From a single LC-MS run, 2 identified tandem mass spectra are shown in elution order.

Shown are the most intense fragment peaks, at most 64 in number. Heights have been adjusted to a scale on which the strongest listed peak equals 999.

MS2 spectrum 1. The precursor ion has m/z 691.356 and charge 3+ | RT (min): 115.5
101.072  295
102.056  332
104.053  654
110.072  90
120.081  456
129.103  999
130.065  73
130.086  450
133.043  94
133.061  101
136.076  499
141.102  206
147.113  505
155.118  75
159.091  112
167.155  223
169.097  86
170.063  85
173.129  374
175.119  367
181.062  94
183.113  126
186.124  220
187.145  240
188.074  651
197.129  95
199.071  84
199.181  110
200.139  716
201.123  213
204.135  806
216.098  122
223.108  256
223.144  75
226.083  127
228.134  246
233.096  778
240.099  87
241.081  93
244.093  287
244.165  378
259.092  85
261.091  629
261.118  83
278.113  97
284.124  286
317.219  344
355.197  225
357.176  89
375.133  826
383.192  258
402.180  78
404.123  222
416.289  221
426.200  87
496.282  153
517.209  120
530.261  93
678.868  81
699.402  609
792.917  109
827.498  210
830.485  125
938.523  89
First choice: MENIIDQC[+57.0215]LQKPADVIGK
Match probability: 0.99
Neutral mass: 2071.046 Da
Fragment assignments: imm. Q = 101.072 | imm. E = 102.056 | imm. M = 104.053 | y1-H2O = 129.103 | y1-NH3 = 130.086 | imm. C(cam) = 133.043 | y1 = 147.113 | y2-H2O = 186.124 | y2 = 204.135 | a2 = 233.096 | b2 = 261.091 | internal PAD = 284.124 | y3 = 317.219 | internal ENI = 357.176 | b3 = 375.133 | internal PADV = 383.192 | internal QC[+57.0215]L = 402.180 | internal DQC[+57.0215] = 404.123 | y4 = 416.289 | internal IDQC[+57.0215] = 517.209 | y12++ = 678.868 | y7 = 699.402 | y14++ = 792.917 | y8 = 827.498 | y9-NH3 = 938.523

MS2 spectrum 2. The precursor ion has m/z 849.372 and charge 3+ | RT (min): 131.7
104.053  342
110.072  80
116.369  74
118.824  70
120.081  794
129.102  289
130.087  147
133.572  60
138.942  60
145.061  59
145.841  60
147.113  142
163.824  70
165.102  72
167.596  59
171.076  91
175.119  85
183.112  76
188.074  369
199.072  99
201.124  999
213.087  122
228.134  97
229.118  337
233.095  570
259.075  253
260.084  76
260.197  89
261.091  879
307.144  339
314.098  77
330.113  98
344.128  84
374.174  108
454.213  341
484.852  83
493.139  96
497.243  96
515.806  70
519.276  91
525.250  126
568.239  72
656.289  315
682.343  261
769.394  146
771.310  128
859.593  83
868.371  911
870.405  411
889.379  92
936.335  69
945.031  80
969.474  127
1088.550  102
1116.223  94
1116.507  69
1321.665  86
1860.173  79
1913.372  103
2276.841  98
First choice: MELPQRDVFSGSDTDPDMAFC[+57.0215]K
Match probability: 0.99
Neutral mass: 2545.094 Da
Fragment assignments: imm. M = 104.053 | imm. F = 120.081 | y1-H2O = 129.102 | y1-NH3 = 130.087 | internal SG = 145.061 | y1 = 147.113 | internal DP = 213.087 | a2 = 233.095 | b2 = 261.091 | y2 = 307.144 | internal PDM = 344.128 | b3 = 374.174 | y3 = 454.213 | internal PQRD = 497.243 | y4 = 525.250 | y5 = 656.289 | y6 = 771.310 | y7 = 868.371 | b7 = 870.405 | b8 = 969.474

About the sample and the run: Biological source: Homo sapiens. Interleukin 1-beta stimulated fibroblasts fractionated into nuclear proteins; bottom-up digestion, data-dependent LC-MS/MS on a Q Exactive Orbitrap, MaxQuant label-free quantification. Conditions of this sample: material: fibroblast cells; treatment: interleukin 1-beta; extract: nuclear protein fraction; method: data-dependent LC-MS/MS, Q Exactive, label-free. The digesting enzyme was trypsin. The technique used to fragment the peptides was HCD.